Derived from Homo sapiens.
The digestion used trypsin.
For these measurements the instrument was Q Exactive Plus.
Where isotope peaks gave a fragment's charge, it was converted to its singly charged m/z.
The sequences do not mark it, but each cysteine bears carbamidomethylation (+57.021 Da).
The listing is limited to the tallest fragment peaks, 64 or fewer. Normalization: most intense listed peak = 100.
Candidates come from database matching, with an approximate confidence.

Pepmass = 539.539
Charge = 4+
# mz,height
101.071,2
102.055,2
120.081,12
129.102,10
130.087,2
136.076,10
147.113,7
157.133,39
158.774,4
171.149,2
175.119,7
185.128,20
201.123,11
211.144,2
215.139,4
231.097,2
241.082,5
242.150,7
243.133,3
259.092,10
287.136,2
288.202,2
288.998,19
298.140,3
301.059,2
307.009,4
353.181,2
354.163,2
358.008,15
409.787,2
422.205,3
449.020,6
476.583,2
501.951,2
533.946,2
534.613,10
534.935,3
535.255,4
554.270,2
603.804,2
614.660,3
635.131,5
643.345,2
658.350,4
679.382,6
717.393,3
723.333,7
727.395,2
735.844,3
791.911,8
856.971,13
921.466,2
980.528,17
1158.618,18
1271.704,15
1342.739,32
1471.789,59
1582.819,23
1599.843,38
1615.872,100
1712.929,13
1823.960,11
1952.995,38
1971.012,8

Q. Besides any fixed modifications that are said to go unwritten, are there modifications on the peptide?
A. No.

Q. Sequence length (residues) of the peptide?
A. Its length is 18 residues.

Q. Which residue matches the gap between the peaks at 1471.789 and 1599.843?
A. The gap comes to 128.054. The residue that fits is glutamine (Q), residue mass 128.059.

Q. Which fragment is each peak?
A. imm. Q 101.07, imm. E 102.06, a2 157.13, y1 175.12, b2 185.13, LE-CO internal 215.14, EE-CO internal 231.10, EE-H2O internal 241.08, LQ internal 242.15, LE internal 243.13, EE internal 259.09, y13^3 533.95, y15^3 614.66, y12-H2O^2 727.40, y13-NH3^2 791.91, y14^2 856.97, y9 1158.62, y10 1271.70, y11 1342.74, y12 1471.79, y13-NH3 1582.82, y13 1599.84, y14 1712.93, y15-H2O 1823.96, y16-H2O 1953.00, y16 1971.01

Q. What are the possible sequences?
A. ALEELQEALAEKEELRQR (confidence 99%)

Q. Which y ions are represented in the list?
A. y1, y9, y10, y11, y12, y13, y14, y15 and y16.